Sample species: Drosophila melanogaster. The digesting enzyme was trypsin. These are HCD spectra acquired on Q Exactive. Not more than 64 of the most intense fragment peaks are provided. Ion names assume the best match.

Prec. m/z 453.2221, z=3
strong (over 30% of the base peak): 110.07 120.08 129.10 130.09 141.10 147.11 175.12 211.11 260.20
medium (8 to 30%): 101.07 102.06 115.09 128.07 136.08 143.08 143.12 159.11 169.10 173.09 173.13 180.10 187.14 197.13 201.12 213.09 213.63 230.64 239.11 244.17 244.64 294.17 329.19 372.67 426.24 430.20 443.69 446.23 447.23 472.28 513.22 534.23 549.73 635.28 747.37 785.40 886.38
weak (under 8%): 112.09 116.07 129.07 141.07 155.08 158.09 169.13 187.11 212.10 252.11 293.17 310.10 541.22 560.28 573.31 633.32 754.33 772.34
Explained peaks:
- 147.11: y1
- 260.20: y2
- 472.28: y4
- 211.11: b2
- 534.23: b5
- 635.28: b6
- 772.34: b7
- 886.38: b8
- 443.69: b8++
- 549.73: b10++
- 129.10: y1-H2O
- 130.09: y1-NH3
- 754.33: b7-H2O
- 541.22: b10-NH3++
- 102.06: imm E
- 110.07: imm H
First choice: IN[Ammonia-loss]GEHTHNPDIK
Assignment confidence: favoured